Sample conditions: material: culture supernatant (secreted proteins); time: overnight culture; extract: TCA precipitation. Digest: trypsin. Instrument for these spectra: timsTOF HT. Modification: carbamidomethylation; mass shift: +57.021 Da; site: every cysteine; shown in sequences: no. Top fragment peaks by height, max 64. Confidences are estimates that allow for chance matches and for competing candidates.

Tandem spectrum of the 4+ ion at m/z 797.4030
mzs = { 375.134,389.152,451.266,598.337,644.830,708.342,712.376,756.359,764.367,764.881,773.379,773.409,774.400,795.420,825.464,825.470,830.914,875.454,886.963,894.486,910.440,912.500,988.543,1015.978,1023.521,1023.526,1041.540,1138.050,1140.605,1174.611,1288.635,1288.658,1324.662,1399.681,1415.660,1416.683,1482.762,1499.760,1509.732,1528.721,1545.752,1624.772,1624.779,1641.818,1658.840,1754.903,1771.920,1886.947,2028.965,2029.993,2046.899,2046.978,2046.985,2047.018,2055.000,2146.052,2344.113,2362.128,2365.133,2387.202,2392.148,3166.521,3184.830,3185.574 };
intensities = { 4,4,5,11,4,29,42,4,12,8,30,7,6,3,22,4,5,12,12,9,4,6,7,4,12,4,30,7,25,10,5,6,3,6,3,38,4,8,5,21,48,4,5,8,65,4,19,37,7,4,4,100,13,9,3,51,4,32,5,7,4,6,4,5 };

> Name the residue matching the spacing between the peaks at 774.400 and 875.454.
The step is 101.054; threonine (T) has residue mass 101.048 and matches it.

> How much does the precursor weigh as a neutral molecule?
3185.583 Da, which is the difference m/z − 1.00728 multiplied by 4.

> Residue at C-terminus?
R, that is, arginine.

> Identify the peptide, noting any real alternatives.
1. VHTLFNISEVCDILQENGELTENEVKR (99%)

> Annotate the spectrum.
y6 774.400; y7 875.454; y8 988.543; y10 1174.611; y11 1288.658; y11 2+ 644.830; y13 1545.752; y13 2+ 773.379; y14 1658.840; y15 1771.920; y16 1886.947; y17 2046.978; y18 2146.052; y19 2+ 1138.050; y20 2362.128; b4 451.266; b5 598.337; b6 712.376; b7 825.464; b8 912.500; b9 1041.540; b10 1140.605; b12 1415.660; b12 2+ 708.342; b13 2+ 764.881; b14 1641.818; y12-H2O 1399.681; y13-H2O 2+ 764.367; y15-NH3 1754.903; y17-H2O 2028.965; y20-H2O 2344.113; y24-NH3 2+ 1416.683; b8-H2O 894.486; b9-H2O 1023.526; b13-NH3 2+ 756.359; internal VCD 375.134; internal EVC 389.152

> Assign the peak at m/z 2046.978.
Identity of m/z 2046.978: y17 - the last 17 residues (CDILQENGELTENEVKR), charge 1+.

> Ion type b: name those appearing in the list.
b4, b5, b6, b7, b8, b9, b10, b12, b13 and b14.

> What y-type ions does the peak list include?
y6, y7, y8, y10, y11, y13, y14, y15, y16, y17, y18, y19 and y20.

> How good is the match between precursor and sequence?
Against the calculated m/z of 797.3988, the error is +5.2 ppm.